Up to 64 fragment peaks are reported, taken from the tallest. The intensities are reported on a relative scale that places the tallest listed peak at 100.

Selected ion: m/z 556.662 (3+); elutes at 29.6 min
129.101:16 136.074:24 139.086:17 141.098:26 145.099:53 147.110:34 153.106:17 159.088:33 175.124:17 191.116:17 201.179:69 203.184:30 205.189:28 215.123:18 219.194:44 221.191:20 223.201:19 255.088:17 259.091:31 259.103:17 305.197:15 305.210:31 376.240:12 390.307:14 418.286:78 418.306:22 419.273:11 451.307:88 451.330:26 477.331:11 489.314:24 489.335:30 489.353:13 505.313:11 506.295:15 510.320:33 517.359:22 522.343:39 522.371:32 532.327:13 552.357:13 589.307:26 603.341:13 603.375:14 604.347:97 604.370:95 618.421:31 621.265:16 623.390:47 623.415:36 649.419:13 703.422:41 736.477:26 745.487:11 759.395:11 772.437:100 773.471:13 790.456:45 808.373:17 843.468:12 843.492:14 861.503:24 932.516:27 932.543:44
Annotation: 390.307 = a1, 489.335 = b2, 604.370 = b3, 623.415 = y3, 703.422 = b4, 736.477 = y4, 772.437 = b5-18, 790.456 = b5, 843.492 = b6-18, 861.503 = b6, 932.543 = b7
Peptide call: [iTRAQ8plex]-LADVSAAITAK[iTRAQ8plex]
Reliability: 50%
Next best: [iTRAQ8plex]-LADVSAALTAK[iTRAQ8plex], probability 50%
The sequence fits with Ile and with Leu.

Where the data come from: The sample was obtained from Arachis hypogaea. Experimental condition: run type: fraction series; material: shell; extract: high-pH reversed-phase peptide fraction; itraq channels: mixed treatment conditions. Protease for the digest: trypsin. The mass spectrometer was TripleTOF 5600.